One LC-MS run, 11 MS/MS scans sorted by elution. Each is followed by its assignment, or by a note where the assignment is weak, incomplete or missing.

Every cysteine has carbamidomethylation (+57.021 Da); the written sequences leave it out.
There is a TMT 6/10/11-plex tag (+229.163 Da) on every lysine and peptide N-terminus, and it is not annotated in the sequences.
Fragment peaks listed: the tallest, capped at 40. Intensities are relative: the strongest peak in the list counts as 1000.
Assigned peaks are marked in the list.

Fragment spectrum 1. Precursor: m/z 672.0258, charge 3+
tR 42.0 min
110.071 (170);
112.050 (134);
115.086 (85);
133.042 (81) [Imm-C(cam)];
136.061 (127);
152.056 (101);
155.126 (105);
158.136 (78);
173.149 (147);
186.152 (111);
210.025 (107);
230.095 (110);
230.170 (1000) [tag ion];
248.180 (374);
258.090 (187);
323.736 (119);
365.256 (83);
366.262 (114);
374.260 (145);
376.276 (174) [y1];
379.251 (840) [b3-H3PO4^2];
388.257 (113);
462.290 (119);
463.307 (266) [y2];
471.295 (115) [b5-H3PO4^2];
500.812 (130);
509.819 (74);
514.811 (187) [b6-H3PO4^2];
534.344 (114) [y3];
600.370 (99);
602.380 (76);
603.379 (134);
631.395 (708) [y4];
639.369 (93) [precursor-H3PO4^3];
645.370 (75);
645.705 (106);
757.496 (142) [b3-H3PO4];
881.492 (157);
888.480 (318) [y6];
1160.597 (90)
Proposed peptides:
- SKT(+79.97)PSSPCPASK - 80%
- S(+79.97)KTPSSPCPASK - 10%
- SKTPS(+79.97)SPCPASK - 10%
Positional isomers that this scan does not fully resolve.
From protein: Inner centromere protein (INCENP, Q9NQS7); Neutral mass: 2013.056 Da

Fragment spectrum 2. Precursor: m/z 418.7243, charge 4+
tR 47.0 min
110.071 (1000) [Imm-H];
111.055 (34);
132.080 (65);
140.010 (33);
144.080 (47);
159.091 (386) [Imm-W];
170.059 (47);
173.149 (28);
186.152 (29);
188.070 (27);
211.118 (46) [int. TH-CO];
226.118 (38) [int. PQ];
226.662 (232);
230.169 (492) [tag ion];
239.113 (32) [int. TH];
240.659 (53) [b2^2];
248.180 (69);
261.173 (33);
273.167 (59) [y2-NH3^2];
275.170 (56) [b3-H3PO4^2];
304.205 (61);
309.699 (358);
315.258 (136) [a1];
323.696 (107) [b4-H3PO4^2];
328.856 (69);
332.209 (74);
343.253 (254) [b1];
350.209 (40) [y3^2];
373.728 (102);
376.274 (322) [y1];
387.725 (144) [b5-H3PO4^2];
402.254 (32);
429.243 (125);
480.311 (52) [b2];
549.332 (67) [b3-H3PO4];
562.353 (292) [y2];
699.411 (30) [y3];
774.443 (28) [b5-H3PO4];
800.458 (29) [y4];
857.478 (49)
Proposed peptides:
- LHS(+79.97)PQTHWK - 99%
From protein: tRNA endonuclease ANKZF1 (ANKZF1, Q9H8Y5); Neutral mass: 1670.868 Da; Order not shown by the fragments: S3-Q5

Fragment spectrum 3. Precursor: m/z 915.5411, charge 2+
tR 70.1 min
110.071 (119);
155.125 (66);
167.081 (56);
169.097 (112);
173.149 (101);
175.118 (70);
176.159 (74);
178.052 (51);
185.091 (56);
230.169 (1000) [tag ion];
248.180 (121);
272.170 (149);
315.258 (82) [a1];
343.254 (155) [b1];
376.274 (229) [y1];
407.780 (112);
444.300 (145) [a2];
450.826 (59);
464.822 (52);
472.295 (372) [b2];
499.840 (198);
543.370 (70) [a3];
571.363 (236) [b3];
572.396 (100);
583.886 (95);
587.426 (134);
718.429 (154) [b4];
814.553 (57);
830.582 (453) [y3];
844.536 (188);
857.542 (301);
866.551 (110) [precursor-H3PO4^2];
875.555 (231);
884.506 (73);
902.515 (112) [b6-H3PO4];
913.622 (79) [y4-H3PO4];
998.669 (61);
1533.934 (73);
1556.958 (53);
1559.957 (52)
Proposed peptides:
- LEVFTT(+79.97)PKK - 98%
From protein: Protein ELYS (AHCTF1, Q8WYP5); Neutral mass: 1829.068 Da; Order not shown by the fragments: T5-T6, P7-K8

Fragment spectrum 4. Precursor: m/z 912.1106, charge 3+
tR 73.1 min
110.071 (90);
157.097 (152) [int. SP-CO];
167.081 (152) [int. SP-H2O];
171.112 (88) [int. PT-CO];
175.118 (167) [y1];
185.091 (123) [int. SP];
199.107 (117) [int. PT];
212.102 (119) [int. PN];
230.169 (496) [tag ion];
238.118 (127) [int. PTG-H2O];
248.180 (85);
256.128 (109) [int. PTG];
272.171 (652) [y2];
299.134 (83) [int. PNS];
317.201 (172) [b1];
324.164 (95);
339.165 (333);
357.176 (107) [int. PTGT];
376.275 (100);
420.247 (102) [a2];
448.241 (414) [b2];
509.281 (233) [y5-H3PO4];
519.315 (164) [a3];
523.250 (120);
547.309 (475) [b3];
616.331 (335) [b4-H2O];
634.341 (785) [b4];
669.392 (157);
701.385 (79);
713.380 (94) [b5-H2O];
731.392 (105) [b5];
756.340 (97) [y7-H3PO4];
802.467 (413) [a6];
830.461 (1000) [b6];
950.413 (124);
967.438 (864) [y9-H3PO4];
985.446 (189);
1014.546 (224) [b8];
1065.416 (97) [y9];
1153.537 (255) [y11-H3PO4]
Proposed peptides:
- SMVSPVPSPTGTISVPNSCPAS(+79.97)PR - 98%
From protein: Forkhead box protein K1 (FOXK1, P85037); Neutral mass: 2733.310 Da; Order not shown by the fragments: P7-S8, P9-V15, P16-S22

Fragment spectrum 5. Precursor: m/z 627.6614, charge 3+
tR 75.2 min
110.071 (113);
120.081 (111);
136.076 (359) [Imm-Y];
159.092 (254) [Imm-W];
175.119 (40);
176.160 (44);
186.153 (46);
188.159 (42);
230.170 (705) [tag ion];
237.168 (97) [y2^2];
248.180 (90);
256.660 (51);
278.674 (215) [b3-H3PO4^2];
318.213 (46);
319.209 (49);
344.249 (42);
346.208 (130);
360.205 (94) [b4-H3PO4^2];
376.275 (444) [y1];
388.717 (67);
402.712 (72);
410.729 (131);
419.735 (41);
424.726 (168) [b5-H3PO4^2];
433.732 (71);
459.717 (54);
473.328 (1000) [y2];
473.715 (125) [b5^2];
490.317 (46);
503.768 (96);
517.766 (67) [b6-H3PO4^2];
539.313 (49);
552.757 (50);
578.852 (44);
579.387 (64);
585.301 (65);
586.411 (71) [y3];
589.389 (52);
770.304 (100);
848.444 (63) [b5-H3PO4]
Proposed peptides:
- RTS(+79.97)YEWYIPK - 65%
- RT(+79.97)SYEWYIPK - 30%
Positional isomers that this scan does not fully resolve.
From protein: Trafficking protein particle complex subunit 11 (TRAPPC11, Q7Z392); Neutral mass: 1879.962 Da

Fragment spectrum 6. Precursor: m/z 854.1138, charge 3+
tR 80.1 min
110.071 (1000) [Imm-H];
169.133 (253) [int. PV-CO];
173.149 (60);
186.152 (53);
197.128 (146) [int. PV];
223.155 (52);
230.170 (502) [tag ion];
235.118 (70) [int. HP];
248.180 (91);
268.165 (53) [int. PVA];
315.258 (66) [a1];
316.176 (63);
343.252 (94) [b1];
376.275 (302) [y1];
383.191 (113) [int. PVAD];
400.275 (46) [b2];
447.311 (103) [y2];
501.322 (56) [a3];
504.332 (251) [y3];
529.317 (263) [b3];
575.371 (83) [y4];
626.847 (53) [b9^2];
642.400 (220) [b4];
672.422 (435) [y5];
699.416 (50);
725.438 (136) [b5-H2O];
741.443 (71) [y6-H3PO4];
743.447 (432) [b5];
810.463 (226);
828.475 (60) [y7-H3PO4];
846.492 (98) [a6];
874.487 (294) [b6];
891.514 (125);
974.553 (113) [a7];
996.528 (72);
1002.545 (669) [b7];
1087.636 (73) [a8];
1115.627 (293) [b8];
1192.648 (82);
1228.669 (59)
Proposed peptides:
- LGELTMQLHPVADSS(+79.97)PAGAK - 90%
- LGELTMQLHPVADS(+79.97)SPAGAK - 10%
Positional isomers that this scan does not fully resolve.
From protein: BPTF-associated chromatin complex component 1 (BACC1, Q8IXM2); Neutral mass: 2559.320 Da; Order not shown by the fragments: P10-S15

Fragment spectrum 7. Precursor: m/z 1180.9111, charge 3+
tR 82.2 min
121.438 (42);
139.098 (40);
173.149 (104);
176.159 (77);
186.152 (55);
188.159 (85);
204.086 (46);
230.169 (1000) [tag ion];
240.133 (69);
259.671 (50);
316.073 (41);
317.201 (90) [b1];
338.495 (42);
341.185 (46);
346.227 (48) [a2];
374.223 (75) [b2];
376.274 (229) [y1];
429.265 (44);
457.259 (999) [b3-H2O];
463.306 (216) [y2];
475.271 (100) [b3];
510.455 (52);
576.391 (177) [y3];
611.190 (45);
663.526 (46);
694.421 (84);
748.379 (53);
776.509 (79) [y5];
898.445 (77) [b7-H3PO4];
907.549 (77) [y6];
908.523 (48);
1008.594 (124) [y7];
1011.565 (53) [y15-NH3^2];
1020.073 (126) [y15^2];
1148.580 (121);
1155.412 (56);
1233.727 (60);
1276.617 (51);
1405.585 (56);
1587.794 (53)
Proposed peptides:
- SGTPT(+79.97)QDEMMDKPTSSSVDTMSLLSK - 45%
- SGT(+79.97)PTQDEMMDKPTSSSVDTMSLLSK - 45%
Positional isomers that this scan does not fully resolve.
From protein: Regulation of nuclear pre-mRNA domain-containing protein 2 (RPRD2, Q5VT52); Neutral mass: 3539.711 Da

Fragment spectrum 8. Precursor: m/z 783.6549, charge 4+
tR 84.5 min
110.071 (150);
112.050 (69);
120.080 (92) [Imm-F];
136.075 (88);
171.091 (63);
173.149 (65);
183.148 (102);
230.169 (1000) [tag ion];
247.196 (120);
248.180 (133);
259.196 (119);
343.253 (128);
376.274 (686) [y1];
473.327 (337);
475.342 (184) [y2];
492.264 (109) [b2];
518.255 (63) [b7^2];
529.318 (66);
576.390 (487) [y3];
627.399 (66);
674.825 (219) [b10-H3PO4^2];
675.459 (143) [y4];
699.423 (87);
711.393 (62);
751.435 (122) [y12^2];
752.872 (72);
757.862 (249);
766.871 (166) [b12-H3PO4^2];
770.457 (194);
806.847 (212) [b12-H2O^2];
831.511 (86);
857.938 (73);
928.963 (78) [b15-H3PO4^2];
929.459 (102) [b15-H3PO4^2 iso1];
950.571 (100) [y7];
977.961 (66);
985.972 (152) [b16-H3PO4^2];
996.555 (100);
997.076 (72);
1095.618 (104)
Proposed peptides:
- FDGSENRPFS(+79.97)PSPLNNISSTVTVK - 80%
Neutral mass: 3130.590 Da

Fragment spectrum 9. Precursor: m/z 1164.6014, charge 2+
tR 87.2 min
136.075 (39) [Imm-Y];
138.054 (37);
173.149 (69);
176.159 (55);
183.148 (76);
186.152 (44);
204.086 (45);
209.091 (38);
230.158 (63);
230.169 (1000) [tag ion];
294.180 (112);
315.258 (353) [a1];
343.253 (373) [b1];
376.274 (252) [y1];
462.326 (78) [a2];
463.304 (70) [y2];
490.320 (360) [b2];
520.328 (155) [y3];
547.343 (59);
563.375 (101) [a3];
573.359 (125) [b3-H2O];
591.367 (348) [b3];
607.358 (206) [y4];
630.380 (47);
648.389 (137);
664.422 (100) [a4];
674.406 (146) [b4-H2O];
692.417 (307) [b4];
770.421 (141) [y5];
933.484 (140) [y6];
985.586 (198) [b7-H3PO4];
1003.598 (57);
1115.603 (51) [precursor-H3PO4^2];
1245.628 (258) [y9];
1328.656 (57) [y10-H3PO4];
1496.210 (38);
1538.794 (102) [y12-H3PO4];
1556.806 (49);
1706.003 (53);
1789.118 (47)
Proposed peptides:
- IFTTPLT(+79.97)PSQYYSGSK - 90%
- IFTTPLTPS(+79.97)QYYSGSK - 10%
Positional isomers that this scan does not fully resolve.
From protein: Centromere protein F (CENPF, P49454); Neutral mass: 2327.188 Da; Order not shown by the fragments: P5-T7, P8-Q10

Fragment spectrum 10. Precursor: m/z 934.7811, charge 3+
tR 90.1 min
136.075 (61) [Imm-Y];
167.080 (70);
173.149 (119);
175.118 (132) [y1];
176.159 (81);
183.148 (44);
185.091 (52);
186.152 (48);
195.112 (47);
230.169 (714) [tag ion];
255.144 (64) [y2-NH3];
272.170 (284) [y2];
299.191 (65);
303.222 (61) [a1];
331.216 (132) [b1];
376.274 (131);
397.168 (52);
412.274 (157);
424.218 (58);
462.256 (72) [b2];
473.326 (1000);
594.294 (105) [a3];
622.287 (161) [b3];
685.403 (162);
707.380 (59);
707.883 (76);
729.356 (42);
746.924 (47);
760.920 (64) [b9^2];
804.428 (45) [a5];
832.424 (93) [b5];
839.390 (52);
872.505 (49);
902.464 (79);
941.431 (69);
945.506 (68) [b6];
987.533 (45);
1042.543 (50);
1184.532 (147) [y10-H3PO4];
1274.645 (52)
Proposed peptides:
- TMCPLLSMKPGEYSYFS(+79.97)PR - 60%
- TMCPLLSMKPGEYS(+79.97)YFSPR - 25%
Positional isomers that this scan does not fully resolve.
From protein: Condensin complex subunit 2 (NCAPH, Q15003); Neutral mass: 2801.321 Da

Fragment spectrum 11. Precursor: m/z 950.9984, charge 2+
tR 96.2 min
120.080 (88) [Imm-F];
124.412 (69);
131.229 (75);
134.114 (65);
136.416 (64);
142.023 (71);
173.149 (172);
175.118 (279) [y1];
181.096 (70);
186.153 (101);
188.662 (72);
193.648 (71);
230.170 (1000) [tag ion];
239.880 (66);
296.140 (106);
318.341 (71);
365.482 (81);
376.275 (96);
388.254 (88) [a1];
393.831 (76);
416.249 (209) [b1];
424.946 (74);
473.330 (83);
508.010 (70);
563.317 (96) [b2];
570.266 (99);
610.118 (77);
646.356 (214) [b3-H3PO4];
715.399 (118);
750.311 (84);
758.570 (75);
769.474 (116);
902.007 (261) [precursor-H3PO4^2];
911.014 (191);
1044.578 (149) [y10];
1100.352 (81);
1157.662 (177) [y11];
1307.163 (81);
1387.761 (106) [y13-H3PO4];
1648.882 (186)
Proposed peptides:
- WFT(+79.97)LSSGQGQVLLR - 90%
From protein: Extended synaptotagmin-1 (ESYT1, Q9BSJ8); Neutral mass: 1899.982 Da; Order not shown by the fragments: S5-L13

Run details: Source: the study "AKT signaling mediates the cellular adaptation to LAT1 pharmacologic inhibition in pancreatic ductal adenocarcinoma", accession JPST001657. This one is from Homo sapiens. Digestion was done with trypsin. Instrument: Q Exactive.